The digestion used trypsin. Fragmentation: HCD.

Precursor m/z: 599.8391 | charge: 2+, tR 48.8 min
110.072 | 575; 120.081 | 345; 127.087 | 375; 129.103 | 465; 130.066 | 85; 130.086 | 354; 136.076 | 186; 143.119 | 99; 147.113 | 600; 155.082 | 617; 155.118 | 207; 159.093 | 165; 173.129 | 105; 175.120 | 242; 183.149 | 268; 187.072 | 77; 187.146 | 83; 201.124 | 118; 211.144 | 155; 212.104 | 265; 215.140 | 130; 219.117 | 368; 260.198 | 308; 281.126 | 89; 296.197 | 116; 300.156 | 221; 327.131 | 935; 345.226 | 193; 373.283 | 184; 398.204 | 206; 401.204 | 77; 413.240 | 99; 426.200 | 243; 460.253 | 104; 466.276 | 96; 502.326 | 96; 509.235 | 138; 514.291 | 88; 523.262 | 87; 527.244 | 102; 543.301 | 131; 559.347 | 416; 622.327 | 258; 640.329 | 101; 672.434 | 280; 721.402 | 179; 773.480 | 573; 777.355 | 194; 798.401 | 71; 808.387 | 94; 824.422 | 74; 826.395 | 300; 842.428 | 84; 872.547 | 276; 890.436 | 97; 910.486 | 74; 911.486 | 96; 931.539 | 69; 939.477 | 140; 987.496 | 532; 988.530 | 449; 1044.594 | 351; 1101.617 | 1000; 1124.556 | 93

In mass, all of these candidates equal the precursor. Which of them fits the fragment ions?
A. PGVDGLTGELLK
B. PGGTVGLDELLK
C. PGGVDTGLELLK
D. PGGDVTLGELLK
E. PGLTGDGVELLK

The peptide is PGGDVTLGELLK (D). Matches (b and y ions) = 13 for A, 10 for B, 14 for C, 18 for D and 9 for E.

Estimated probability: 0.99
Assignments: 127.087: a2 | 129.103: y1-H2O | 130.086: y1-NH3 | 147.113: y1 | 155.082: b2 | 173.129: internal-VT-CO | 187.072: internal-GE | 187.146: internal-TL-CO | 201.124: internal-VT | 212.104: b3 | 215.140: internal-TL | 260.198: y2 | 300.156: internal-LGE | 327.131: b4 | 373.283: y3 | 398.204: a5 | 401.204: internal-TLGE | 413.240: internal-LGEL | 426.200: b5 | 502.326: y4 | 509.235: b6-H2O | 514.291: y10-NH3²⁺ | 527.244: b6 | 559.347: y5 | 622.327: b7-H2O | 640.329: b7 | 672.434: y6 | 773.480: y7 | 798.401: a9 | 808.387: b9-H2O | 826.395: b9 | 872.547: y8 | 911.486: a10 | 939.477: b10 | 1044.594: y10 | 1101.617: y11